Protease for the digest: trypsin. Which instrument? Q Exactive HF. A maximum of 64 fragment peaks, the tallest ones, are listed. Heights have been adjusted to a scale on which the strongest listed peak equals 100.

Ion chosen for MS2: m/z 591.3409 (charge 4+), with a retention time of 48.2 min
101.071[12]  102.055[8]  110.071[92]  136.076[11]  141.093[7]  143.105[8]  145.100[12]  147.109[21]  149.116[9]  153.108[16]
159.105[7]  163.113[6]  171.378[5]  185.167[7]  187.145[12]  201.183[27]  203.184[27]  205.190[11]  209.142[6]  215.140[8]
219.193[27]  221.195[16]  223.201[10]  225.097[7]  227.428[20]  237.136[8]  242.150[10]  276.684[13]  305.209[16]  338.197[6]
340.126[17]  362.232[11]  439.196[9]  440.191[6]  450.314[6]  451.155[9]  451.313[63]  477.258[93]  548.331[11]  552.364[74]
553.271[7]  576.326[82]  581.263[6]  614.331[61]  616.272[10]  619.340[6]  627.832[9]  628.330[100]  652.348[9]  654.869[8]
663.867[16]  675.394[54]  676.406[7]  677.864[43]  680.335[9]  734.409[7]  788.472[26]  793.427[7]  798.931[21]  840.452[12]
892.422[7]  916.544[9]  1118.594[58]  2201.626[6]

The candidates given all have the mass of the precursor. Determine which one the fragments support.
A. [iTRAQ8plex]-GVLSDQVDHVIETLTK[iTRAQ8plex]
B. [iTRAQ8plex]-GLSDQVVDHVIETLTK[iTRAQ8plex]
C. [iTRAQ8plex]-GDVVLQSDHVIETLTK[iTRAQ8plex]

C = [iTRAQ8plex]-GDVVLQSDHVIETLTK[iTRAQ8plex].

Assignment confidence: very strong, 99%
Labelled peaks:
628.33	b_9++
477.26	b_2
110.07	imm. H
576.33	b_3
552.36	y_2
451.31	y_1
1118.59	b_8
675.39	b_4
677.86	b_10++
788.47	b_5
798.93	b_12++
340.13	int SDH
305.21	tag ion
276.68	y_2++
187.15	int TL-CO
840.45	b_13-H2O++
101.07	imm. Q
362.23	b_1
548.33	a_3
242.15	int LQ
916.54	b_6
102.06	imm. E
237.14	int HV
215.14	int TL
734.41	b_11++